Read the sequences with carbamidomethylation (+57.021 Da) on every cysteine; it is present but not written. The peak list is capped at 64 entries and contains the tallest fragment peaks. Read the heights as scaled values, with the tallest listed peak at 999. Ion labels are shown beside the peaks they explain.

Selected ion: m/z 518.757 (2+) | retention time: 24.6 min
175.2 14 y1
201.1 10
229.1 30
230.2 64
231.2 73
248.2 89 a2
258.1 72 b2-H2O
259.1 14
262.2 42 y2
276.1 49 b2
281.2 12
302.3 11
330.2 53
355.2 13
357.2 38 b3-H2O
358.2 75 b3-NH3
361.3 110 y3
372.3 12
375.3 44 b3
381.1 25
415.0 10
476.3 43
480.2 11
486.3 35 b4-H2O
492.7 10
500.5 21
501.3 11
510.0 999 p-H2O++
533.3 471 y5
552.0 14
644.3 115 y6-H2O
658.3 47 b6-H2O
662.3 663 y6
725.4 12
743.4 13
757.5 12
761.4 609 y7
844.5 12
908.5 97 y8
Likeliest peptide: QFVEGDVSR
Confidence: 99%
Close rivals: none found
Modifications: none
Intensity explained: 88%
Cleavages seen: 7 of 8
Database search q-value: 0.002
Residues the ladder does not order: G5-D6

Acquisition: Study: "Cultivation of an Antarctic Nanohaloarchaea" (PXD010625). Conditions of this sample: run type: fraction series; organism: Candidatus Nanohaloarchaeum antarcticus with Halorubrum lacusprofundi (enrichment co-culture); material: cells (whole cell protein extract); extract: SDS-PAGE gel slice, in-gel trypsin digest; fraction: gel slice 52-95 kDa. Proteins were proteolysed with trypsin. Run on Orbitrap Fusion Lumos. Expect fragment mass errors of up to 0.5 m/z.